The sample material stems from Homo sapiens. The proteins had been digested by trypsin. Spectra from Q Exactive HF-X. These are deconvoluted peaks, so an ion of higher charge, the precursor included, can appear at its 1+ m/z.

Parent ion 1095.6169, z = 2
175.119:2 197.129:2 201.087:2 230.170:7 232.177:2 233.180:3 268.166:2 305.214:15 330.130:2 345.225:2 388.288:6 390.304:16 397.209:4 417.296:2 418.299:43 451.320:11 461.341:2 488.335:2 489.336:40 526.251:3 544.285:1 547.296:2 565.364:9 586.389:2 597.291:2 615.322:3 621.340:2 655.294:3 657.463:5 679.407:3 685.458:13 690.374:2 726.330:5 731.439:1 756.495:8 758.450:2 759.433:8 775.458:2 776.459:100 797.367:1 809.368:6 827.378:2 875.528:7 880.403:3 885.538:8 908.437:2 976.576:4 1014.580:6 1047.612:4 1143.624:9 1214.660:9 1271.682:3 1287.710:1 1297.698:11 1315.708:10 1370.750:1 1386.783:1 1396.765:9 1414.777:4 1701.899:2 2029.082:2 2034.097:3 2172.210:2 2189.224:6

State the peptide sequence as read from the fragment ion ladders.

The precursor ion (m/z 1095.6169, charge 2+) has a neutral mass of 2189.219 Da.

y series, C-terminal end first, starting from the mass of water plus a proton (19.018):
y1 451.320: +432.302 = K(+304.21)
y2 565.364: +114.044 = N
y3 679.407: +114.043 = N
y4 776.459: +97.052 = P
y5 875.528: +99.069 = V
y6 976.576: +101.048 = T
y7 1047.612: +71.036 = A
y? 1701.899: +654.287 = an unassigned stretch
From: last y ion; to: whole peptide (MH+); difference: 488.33 = possibly A + L/I, after taking off the terminal +304.21

The b ladder begins at 1.007 (a proton) and is read from the N-terminus:
b1 418.299: +417.292 = L/I with the terminal +304.21
b2 489.336: +71.037 = A
b3 586.389: +97.053 = P
b4 685.458: +99.069 = V
b5 756.495: +71.037 = A
b6 885.538: +129.043 = E
b7 1014.580: +129.042 = E
b8 1143.624: +129.044 = E
b9 1214.660: +71.036 = A
b10 1315.708: +101.048 = T
b11 1414.777: +99.069 = V

(+304.21)-IAPVAEEEATVPNNK(+304.21) matches; calculated mass 2189.219 Da. The steps do not tell L from I, so the letters chosen there are not shown by the ladders.

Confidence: high, 99%
Annotation: 776.46 is y4 | 418.30 is b1 | 489.34 is b2 | 390.30 is a1 | 305.21 is tag ion | 685.46 is b4 | 1297.70 is b10-H2O | 451.32 is y1 | 1315.71 is b10 | 1214.66 is b9 | 1396.77 is b11-H2O | 565.36 is y2 | 1143.62 is b8 | 759.43 is y4-NH3 | 885.54 is b6 | 756.50 is b5 | 875.53 is y5 | 1014.58 is b7 | 657.46 is a4 | 1414.78 is b11 | 397.21 is internal PVAE | 976.58 is y6 | 1047.61 is y7 | 679.41 is y3 | 655.29 is internal PVAEEE | 526.25 is internal PVAEE | 268.17 is internal APV | 461.34 is a2 | 586.39 is b3 | 758.45 is y4-H2O | 1701.90 is y13 | 330.13 is internal AEE | 197.13 is internal PV | 201.09 is internal AE | 1386.78 is a11 | 1287.71 is a10